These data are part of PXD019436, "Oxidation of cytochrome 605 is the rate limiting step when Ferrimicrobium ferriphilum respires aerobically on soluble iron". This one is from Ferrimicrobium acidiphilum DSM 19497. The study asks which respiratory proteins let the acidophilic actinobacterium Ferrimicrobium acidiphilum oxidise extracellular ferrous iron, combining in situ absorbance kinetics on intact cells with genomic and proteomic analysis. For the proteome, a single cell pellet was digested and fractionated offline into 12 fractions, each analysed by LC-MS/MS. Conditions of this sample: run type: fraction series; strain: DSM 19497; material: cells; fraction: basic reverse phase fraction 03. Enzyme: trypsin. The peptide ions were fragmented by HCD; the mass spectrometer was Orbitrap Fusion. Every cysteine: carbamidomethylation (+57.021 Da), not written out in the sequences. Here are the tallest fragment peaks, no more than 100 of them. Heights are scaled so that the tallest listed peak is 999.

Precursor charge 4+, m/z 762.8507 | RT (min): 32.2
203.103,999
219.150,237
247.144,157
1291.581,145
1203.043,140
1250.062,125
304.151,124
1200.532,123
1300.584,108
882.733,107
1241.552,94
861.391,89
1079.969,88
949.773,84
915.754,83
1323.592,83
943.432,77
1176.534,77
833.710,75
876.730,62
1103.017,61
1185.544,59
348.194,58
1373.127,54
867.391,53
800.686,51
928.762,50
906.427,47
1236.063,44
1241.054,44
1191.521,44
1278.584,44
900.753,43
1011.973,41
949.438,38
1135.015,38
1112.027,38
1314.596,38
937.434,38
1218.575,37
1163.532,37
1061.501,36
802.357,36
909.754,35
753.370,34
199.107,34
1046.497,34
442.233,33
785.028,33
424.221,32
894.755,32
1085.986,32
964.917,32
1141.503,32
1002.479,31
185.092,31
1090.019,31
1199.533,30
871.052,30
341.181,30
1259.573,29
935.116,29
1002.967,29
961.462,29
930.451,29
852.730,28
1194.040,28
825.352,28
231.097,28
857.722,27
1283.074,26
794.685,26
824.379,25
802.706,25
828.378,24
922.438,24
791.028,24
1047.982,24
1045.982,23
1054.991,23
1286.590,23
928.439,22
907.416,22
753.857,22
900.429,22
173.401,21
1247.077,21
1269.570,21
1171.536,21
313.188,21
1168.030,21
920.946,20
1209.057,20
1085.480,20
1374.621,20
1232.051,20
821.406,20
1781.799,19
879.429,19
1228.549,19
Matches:
  FVTEM[Oxidation]NSYAQSLGLHHTHYGDPSGVTPS [90%]
Elemental formula: C133H194N36O45S | Monoisotopic mass: 3047.3719 Da | Precursor error: +0.6 ppm | Matched intensity: 46% | Bonds covered: 8 of 27 | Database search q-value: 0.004 | Taxon: Ferrimicrobium acidiphilum | Measured neutral mass: 3047.374 Da | Peptide ends: one end was not made by the enzyme | Stretches of unproven order: F1-V2, M5-S7, Y8-D21, P22-G24, P27-S28
Fragment ions: 185.092 [y2-H2O] | 199.107 [int(TP)] | 203.103 [y2] | 219.150 [a2] | 231.097 [int(TE)] | 247.144 [b2] | 304.151 [y3] | 341.181 [int(PSGV)] | 348.194 [b3] | 442.233 [y5-H2O] | 802.357 [b21^3+] | 825.352 [b7] | 882.733 [b24^3+] | 907.416 [b16-H2O^2+] | 915.754 [b25^3+] | 922.438 [y18-H2O^2+] | 949.438 [b26^3+] | 949.773 [b26^3+ isotope] | 1194.040 [b21-H2O^2+] | 1199.533 [y12-H2O] | 1203.043 [b21^2+] | 1286.590 [y24^2+] | 1314.596 [b24-H2O^2+] | 1323.592 [b24^2+] | 1373.127 [b25^2+]